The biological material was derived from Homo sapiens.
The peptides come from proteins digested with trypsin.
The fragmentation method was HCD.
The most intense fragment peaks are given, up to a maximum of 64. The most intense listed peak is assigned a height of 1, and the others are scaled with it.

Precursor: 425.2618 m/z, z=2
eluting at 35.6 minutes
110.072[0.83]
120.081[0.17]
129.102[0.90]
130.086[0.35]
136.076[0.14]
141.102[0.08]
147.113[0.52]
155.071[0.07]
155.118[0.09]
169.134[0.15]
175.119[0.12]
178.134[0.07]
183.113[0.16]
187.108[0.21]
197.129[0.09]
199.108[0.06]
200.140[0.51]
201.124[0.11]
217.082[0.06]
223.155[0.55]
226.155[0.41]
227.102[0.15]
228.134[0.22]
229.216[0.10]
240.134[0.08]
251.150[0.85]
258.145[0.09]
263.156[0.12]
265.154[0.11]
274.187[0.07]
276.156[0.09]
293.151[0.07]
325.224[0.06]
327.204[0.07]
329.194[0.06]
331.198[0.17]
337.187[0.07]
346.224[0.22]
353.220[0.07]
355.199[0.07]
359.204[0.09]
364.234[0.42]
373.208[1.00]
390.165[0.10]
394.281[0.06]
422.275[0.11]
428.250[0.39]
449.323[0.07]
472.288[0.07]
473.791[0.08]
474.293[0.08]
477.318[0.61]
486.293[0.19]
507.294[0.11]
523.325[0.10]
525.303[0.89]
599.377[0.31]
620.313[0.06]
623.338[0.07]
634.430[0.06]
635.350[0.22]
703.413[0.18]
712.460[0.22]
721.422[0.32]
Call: HLILPEK (confidence 90%)
Mods: none; Formula: C40H68N10O10; Mass error: -3.5 ppm; Observed mass: 848.509 Da; Residues the ladder does not order: none
Identified fragments: 147.113 y1, 276.156 y2, 373.208 y3, 486.293 y4, 599.377 y5, 712.460 y6, 251.150 b2, 364.234 b3, 477.318 b4, 703.413 b6, 129.102 y1-18, 130.086 y1-17, 258.145 y2-18, 355.199 y3-18, 346.224 b3-18, 223.155 a2, 449.323 a4, 199.108 PE-28 internal, 227.102 PE internal, 110.072 immonium H
Another precursor seems to contribute: KVPPPSPK, 2+, precursor 425.26. Ions: 325.224 b3, 331.198 y3, 422.275 b4, 428.250 y4, 525.303 y5, 721.422 y7